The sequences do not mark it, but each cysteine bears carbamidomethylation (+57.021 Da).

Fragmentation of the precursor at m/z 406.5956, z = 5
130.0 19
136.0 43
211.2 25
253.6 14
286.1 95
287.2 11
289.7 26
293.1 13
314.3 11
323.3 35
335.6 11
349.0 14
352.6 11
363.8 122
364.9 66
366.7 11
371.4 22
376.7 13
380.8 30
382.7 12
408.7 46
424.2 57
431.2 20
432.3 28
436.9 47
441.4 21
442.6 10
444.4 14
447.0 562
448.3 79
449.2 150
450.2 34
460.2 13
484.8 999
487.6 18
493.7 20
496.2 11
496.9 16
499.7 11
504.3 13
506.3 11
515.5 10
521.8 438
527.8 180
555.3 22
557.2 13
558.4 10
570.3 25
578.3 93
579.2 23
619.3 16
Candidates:
- REYEIDGRDYHFVSSR (0.99)
Molecular formula: C88H129N27O29; Monoisotopic mass: 2027.9450 Da; Precursor neutral mass: 2027.942 Da
Ions assigned:
| m/z | ion |
|---|---|
| 136.0 | immonium Y |
| 286.1 | b2+ |
| 447.0 | y11+++ |
| 449.2 | b3+ |
| 450.2 | b3+ isotope |
| 484.8 | y12+++ |
| 527.8 | y13+++ |
| 578.3 | b4+ |
| 579.2 | b4+ isotope |

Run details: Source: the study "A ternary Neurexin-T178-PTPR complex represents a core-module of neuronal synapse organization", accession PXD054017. Species listed for the study: Mus musculus and Rattus norvegicus. Conditions of this sample: material: brain membrane fraction; treatment: affinity purification with anti-NRX1A; method: Orbitrap Elite, CID top10. Cleaved with trypsin. These are CID spectra. Fragment tolerance: 0.5 m/z.